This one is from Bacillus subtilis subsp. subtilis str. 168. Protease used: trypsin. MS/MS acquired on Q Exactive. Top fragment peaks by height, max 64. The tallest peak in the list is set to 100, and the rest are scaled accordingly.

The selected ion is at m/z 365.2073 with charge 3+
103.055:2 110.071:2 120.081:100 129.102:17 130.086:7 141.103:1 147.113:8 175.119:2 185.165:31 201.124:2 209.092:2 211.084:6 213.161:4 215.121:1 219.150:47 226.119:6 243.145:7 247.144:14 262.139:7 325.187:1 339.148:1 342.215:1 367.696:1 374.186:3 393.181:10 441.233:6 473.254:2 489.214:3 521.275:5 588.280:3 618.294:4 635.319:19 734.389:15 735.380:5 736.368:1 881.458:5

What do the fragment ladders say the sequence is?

A precursor at m/z 365.2073 with charge 3+ means a neutral mass of 1092.600 Da.

y ladder (C-terminus first), start = water + proton (19.018):
y1 147.113: +128.095 = K
y2 262.139: +115.026 = D
y3 393.181: +131.042 = M
y4 521.275: +128.094 = K
y5 635.319: +114.044 = N
y6 734.389: +99.070 = V
y7 881.458: +147.069 = F
How far from the last y ion to MH+? 212.15 = a gap that may be L/I + V (this step gives no order)

Sequence with mass gaps: [212.15]FVNKMDK.

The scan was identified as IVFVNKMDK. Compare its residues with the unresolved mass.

The gap of 212.15 is IV, calculated 212.152.
Its calculated mass is 1092.600 Da, and the precursor gives 1092.600.

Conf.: 99%
Fragment ions:
* 120.081 = immonium F
* 129.102 = y(1)-H2O+
* 130.086 = y(1)-NH3+
* 147.113 = y(1)+
* 185.165 = a(2)+
* 213.161 = b(2)+
* 219.150 = VF-CO internal
* 243.145 = NK internal
* 247.144 = VF internal
* 262.139 = y(2)+
* 342.215 = b(3)-H2O+
* 367.696 = y(6)++
* 374.186 = NKM internal
* 393.181 = y(3)+
* 441.233 = y(7)++
* 473.254 = VNKM internal
* 489.214 = NKMD internal
* 521.275 = y(4)+
* 618.294 = y(5)-NH3+
* 635.319 = y(5)+
* 734.389 = y(6)+
* 881.458 = y(7)+